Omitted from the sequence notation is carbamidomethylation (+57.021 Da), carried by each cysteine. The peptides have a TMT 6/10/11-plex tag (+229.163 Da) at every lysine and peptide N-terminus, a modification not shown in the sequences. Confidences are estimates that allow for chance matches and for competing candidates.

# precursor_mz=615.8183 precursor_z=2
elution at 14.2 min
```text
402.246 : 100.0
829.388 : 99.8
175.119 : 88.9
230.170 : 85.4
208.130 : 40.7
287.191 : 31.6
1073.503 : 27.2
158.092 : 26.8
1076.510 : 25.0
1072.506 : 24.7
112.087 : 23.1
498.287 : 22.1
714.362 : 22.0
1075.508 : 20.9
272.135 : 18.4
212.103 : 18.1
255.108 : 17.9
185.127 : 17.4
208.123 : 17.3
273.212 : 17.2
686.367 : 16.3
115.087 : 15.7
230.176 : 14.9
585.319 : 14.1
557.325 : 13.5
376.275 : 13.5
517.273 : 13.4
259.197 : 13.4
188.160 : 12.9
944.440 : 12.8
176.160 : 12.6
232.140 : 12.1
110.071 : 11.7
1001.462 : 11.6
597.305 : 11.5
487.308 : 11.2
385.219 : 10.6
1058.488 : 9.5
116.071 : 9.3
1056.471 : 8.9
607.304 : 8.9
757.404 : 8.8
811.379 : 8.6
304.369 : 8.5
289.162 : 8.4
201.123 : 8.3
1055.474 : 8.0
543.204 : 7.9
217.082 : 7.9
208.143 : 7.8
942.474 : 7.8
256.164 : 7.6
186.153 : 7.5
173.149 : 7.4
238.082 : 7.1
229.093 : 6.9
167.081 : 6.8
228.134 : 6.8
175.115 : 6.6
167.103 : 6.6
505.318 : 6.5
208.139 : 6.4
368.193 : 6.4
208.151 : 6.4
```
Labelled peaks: y1 +R at 175.12, y2 +N at 289.16, y3 +L at 402.25, y4 +D at 517.27, y8 at 944.44, b1 +G at 287.19, b3 +PN at 498.29, b4 +S at 585.32, b5 +E at 714.36, b6 +D at 829.39, b7 +L at 942.47, y1-NH3 at 158.09, y2-NH3 at 272.14, y3-NH3 at 385.22, b6-H2O at 811.38, a1 at 259.20, a4 at 557.33, a5 at 686.37, parent-NH3++ at 607.30, internal-PN at 212.10, internal-SE at 217.08, internal-LN at 228.13, internal-PNSED at 543.20, Imm-R-NH3 at 112.09, tag ion at 230.17
Proposed sequence: GPNSEDLNR [99%]
Theoretical neutral mass: 1229.6203 Da
Precursor mass error: +1.4 ppm
Bond coverage: 7 of 8
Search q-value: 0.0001
Residues whose order the peaks leave open: P2-N3

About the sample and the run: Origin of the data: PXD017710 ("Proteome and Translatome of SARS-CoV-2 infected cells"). Organism: Homo sapiens. Experimental condition: run type: fraction series; material: cells; fraction: 1. The protease used was trypsin. The mass spectrometer used was Q Exactive HF, with HCD as the fragmentation method.